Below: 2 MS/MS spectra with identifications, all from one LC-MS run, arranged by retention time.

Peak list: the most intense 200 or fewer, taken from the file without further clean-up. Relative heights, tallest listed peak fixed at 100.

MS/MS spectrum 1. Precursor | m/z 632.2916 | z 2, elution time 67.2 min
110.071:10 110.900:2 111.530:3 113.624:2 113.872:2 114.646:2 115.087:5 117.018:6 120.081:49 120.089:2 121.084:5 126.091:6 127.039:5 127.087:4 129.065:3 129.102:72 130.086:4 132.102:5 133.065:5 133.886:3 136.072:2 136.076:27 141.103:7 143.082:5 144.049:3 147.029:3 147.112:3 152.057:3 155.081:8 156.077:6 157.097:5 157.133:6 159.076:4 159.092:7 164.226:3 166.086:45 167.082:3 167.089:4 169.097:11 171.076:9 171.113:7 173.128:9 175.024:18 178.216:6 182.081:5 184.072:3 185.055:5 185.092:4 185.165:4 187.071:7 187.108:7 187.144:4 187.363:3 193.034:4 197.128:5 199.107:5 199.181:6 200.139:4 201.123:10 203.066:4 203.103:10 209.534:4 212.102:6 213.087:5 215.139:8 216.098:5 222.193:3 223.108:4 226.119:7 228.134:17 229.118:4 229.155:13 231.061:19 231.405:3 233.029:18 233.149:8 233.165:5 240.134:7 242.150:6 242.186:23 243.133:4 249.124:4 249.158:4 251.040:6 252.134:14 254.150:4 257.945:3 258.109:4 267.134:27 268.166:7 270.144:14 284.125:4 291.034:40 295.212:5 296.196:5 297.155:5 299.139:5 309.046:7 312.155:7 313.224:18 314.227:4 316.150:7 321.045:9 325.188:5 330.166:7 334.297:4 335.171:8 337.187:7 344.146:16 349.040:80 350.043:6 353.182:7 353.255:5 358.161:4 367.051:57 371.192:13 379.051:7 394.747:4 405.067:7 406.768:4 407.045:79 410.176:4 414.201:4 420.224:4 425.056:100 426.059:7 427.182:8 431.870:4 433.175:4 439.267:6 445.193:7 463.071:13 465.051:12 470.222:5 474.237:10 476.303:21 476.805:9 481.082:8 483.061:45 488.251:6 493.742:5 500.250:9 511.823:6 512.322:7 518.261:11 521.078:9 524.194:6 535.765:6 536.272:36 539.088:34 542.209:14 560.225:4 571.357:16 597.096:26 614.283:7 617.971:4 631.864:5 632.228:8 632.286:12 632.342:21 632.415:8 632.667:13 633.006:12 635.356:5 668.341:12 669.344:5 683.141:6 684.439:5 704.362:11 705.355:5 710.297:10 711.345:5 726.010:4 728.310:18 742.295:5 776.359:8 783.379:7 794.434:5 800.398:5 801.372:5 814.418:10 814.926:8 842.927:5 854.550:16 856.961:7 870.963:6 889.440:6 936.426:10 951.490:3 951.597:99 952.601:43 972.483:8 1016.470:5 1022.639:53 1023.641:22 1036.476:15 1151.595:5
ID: DDLTDPAPATTF
Match confidence: very strong, 99%
Peak labels: 120.081 [imm(F)], 121.084 [imm(F) 13C], 166.086 [y1], 167.089 [y1 13C], 203.066 [a2], 231.061 [b2], 249.124 [y2-H2O], 267.134 [y2], 316.150 [a3], 344.146 [b3], 427.182 [b4-H2O], 445.193 [b4], 518.261 [y5-H2O], 536.272 [y5], 542.209 [b5-H2O], 560.225 [b5], 704.362 [y7], 710.297 [b7-H2O], 728.310 [b7], 801.372 [y8-H2O]

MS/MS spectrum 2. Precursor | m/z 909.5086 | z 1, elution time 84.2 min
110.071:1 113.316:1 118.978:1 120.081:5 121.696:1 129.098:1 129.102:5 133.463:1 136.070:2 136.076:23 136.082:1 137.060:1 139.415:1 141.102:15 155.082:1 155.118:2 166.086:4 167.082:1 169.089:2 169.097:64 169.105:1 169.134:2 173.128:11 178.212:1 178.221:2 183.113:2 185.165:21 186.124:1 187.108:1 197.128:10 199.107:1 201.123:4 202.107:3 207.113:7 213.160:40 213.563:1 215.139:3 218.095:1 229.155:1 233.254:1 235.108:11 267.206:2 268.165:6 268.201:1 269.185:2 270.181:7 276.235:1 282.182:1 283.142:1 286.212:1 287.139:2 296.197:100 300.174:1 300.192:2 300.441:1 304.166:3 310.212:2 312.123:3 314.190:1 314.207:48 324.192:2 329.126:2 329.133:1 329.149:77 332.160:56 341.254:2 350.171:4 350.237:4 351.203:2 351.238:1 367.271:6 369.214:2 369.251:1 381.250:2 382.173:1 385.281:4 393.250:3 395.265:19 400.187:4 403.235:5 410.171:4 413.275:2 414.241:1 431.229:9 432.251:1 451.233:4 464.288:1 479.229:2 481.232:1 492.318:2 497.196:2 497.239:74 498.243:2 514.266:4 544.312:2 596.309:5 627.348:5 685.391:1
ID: VITVPAYF
Match confidence: strong, 95%
Peak labels: 120.081 [imm(F)], 136.076 [imm(Y)], 141.102 [internal PA-CO], 166.086 [y1], 169.097 [internal PA], 169.134 [internal VP-CO], 173.128 [internal TV-CO], 183.113 [internal TV-H2O], 185.165 [a2], 197.128 [internal VP], 201.123 [internal TV], 207.113 [internal AY-CO], 213.160 [b2], 215.139 [internal IT], 235.108 [internal AY], 268.165 [internal VPA], 286.212 [a3], 314.207 [b3], 329.149 [y2], 332.160 [internal PAY], 369.214 [internal TVPA], 382.173 [y3-H2O], 385.281 [a4], 395.265 [b4-H2O], 400.187 [y3], 413.275 [b4], 431.229 [internal VPAY], 479.229 [y4-H2O], 492.318 [b5-H2O], 497.239 [y4], 498.243 [y4 13C], 596.309 [y5]

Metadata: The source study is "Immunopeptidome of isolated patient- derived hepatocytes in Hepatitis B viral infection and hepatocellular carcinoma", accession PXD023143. Organism: Homo sapiens. Conditions of this sample: extract: HLA-I bound peptides (immunoprecipitation). The analysis was done without digesting the sample with a protease. Data were collected with HCD fragmentation on Orbitrap Fusion Lumos.